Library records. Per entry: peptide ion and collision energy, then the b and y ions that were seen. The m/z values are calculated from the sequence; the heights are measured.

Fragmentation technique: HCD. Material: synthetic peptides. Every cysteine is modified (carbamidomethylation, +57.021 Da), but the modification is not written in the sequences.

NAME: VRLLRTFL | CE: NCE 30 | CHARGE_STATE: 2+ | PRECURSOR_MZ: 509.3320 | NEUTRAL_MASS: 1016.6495
m=132.102 h=30.9 [y1]
m=256.177 h=28.9 [b2]
m=279.170 h=29.9 [y2]
m=319.727 h=44.3 [b5²⁺]
m=370.250 h=38.1 [b6²⁺]
m=443.785 h=35.1 [b7²⁺]
m=459.798 h=18.6 [y7²⁺]
m=536.319 h=18.6 [y4]
m=649.403 h=35.1 [y5]
m=762.487 h=100.0 [y6]
//

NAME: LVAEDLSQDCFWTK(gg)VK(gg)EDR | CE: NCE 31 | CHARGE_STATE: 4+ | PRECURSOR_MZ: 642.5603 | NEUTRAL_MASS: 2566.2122
m=175.119 h=33.0 [y1]
m=213.160 h=100.0 [b2]
m=284.197 h=15.0 [b3]
m=290.146 h=28.0 [y2]
m=331.167 h=8.0 [y4²⁺]
m=380.701 h=8.0 [y5²⁺]
m=413.239 h=8.0 [b4]
m=419.188 h=46.0 [y3]
m=501.770 h=36.0 [y6²⁺]
m=528.266 h=43.0 [b5]
m=532.924 h=4.0 [y10³⁺]
m=552.294 h=62.0 [y7²⁺]
m=641.350 h=21.0 [b6]
m=645.333 h=75.0 [y8²⁺]
m=661.326 h=91.0 [y4]
m=718.868 h=37.0 [y9²⁺]
m=719.001 h=5.0 [y15³⁺]
m=728.383 h=9.0 [b7]
m=760.395 h=66.0 [y5]
m=785.694 h=9.0 [y17³⁺]
m=798.883 h=46.0 [y10²⁺]
m=856.396 h=74.0 [y11²⁺]
m=920.426 h=24.0 [y12²⁺]
m=963.942 h=96.0 [y13²⁺]
m=971.468 h=7.0 [b9]
m=1002.533 h=37.0 [y6]
m=1020.484 h=24.0 [y14²⁺]
m=1077.997 h=46.0 [y15²⁺]
m=1103.580 h=56.0 [y7]
m=1289.660 h=27.0 [y8]
m=1436.728 h=7.0 [y9]
//

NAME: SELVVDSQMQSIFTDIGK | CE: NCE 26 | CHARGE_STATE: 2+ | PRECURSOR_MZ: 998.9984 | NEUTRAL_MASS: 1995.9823
m=147.113 h=4.7 [y1]
m=204.134 h=48.2 [y2]
m=217.082 h=24.7 [b2]
m=317.218 h=15.3 [y3]
m=330.166 h=100.0 [b3]
m=429.234 h=95.3 [b4]
m=432.245 h=20.0 [y4]
m=528.303 h=34.1 [b5]
m=533.293 h=29.4 [y5]
m=643.330 h=12.9 [b6]
m=680.361 h=63.5 [y6]
m=730.362 h=8.2 [b7]
m=784.885 h=7.1 [y14²⁺]
m=793.445 h=11.8 [y7]
m=834.419 h=7.1 [y15²⁺]
m=858.420 h=16.5 [b8]
m=880.477 h=36.5 [y8]
m=890.961 h=9.4 [y16²⁺]
m=989.461 h=16.5 [b9]
m=1008.536 h=32.9 [y9]
m=1117.519 h=8.2 [b10]
m=1139.577 h=42.4 [y10]
m=1204.551 h=5.9 [b11]
m=1267.635 h=15.3 [y11]
m=1317.635 h=3.5 [b12]
m=1354.667 h=27.1 [y12]
m=1464.704 h=3.5 [b13]
m=1469.694 h=56.5 [y13]
m=1568.762 h=35.3 [y14]
m=1667.831 h=3.5 [y15]
//

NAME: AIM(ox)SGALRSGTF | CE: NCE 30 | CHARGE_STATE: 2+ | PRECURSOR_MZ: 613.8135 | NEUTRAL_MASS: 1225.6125
m=166.086 h=14.0 [y1]
m=185.128 h=36.0 [b2]
m=267.134 h=7.0 [y2]
m=332.164 h=33.0 [b3]
m=419.196 h=3.0 [b4]
m=448.235 h=3.0 [y9²⁺]
m=476.217 h=4.0 [b5]
m=480.750 h=5.0 [b10²⁺]
m=521.753 h=26.0 [y10²⁺]
m=547.254 h=5.0 [b6]
m=567.289 h=22.0 [y5]
m=578.295 h=6.0 [y11²⁺]
m=680.373 h=25.0 [y6]
m=751.410 h=18.0 [y7]
m=808.431 h=51.0 [y8]
m=816.440 h=7.0 [b8]
m=895.463 h=100.0 [y9]
m=960.493 h=7.0 [b10]
m=1042.499 h=48.0 [y10]
m=1061.541 h=3.0 [b11]
//